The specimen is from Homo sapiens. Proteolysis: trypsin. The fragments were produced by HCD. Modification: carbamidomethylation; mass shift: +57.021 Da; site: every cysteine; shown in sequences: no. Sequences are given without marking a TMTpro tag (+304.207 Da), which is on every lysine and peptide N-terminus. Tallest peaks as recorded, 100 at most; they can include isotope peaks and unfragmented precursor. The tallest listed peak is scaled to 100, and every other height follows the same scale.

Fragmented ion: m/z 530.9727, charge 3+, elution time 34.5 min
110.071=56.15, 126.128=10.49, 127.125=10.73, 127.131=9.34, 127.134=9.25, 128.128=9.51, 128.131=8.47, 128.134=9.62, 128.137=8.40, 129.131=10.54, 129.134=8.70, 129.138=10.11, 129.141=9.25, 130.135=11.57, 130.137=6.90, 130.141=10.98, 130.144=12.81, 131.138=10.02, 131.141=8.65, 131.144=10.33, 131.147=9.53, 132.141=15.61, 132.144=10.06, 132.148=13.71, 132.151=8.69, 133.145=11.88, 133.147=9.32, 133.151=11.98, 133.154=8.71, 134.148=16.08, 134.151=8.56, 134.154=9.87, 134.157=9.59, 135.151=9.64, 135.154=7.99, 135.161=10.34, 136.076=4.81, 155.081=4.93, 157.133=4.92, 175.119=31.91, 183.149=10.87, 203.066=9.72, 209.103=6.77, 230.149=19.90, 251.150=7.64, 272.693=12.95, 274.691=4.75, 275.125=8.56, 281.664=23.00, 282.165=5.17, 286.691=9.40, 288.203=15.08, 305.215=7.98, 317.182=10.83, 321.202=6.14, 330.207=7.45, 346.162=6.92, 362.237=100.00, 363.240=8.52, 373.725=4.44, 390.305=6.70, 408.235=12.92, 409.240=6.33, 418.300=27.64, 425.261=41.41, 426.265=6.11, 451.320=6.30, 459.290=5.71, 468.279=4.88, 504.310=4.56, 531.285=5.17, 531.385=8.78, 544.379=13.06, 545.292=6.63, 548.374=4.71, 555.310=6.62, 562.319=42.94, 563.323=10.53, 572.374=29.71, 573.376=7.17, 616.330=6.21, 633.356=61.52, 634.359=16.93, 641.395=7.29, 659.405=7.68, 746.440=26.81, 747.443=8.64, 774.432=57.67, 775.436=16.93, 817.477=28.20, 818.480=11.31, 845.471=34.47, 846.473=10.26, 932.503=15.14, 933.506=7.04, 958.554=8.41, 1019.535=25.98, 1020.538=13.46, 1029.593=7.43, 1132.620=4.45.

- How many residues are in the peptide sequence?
  Number of residues: 12.

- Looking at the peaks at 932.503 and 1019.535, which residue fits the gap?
  Observed 87.032, residue mass 87.032, matched to serine (S).

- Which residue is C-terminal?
  R (arginine).

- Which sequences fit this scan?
  GPISDALAHHLR
Confidence: 0.99

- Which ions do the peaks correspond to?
  362.237 = b1 | 633.356 = y5 | 774.432 = b5 | 110.071 = imm(H) | 562.319 = y4 | 425.261 = y3 | 845.471 = b6 | 175.119 = y1 | 572.374 = b3 | 817.477 = y7 | 746.440 = y6 | 1019.535 = y9 | 281.664 = y4++ | 634.359 = y5 13C | 775.436 = b5 13C | 134.148 = tag reporter | 132.141 = tag reporter | 932.503 = y8 | 288.203 = y2 | 132.148 = tag reporter | 1020.538 = y9 13C | 544.379 = a3 | 408.235 = y3-NH3 | 130.144 = tag reporter | 133.151 = tag reporter | 133.145 = tag reporter | 130.135 = tag reporter | 818.480 = y7 13C | 130.141 = tag reporter | 317.182 = y5++ | 127.125 = tag reporter | 129.131 = tag reporter | 563.323 = y4 13C | 126.128 = tag reporter | 135.161 = tag reporter | 131.144 = tag reporter | 846.473 = b6 13C | 129.138 = tag reporter | 132.144 = tag reporter | 131.138 = tag reporter | 134.154 = tag reporter | 203.066 = int. SD | 135.151 = tag reporter | 128.134 = tag reporter | 134.157 = tag reporter | 131.147 = tag reporter | 128.128 = tag reporter | 127.131 = tag reporter | 133.147 = tag reporter | 127.134 = tag reporter | 129.141 = tag reporter | 133.154 = tag reporter | 129.134 = tag reporter | 132.151 = tag reporter | 131.141 = tag reporter | 747.443 = y6 13C | 275.125 = int. HH | 134.151 = tag reporter | 363.240 = b1 13C | 128.131 = tag reporter | 958.554 = b7 | 128.137 = tag reporter | 135.154 = tag reporter | 305.215 = cleaved tag | 659.405 = b4 | 251.150 = int. HL | 1029.593 = b8 | 641.395 = b4-H2O | 573.376 = b3 13C | 933.506 = y8 13C | 346.162 = int. AHH | 130.137 = tag reporter | 209.103 = int. AH | 545.292 = y4-NH3 | 409.240 = y3-NH3 13C | 616.330 = y5-NH3 | 426.265 = y3 13C | 459.290 = b2 | 282.165 = y4++ 13C | 1132.620 = y10 | 373.725 = y6++

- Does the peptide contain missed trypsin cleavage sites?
  Count: 0.

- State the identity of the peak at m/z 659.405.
  m/z 659.405 is identified as b4, representing the first 4 residues (GPIS), charge 1+.

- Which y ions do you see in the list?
  y1, y2, y3, y4, y5, y6, y7, y8, y9 and y10.

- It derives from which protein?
  Activity-dependent neuroprotector homeobox protein (ADNP, Q9H2P0), residues 633 to 644.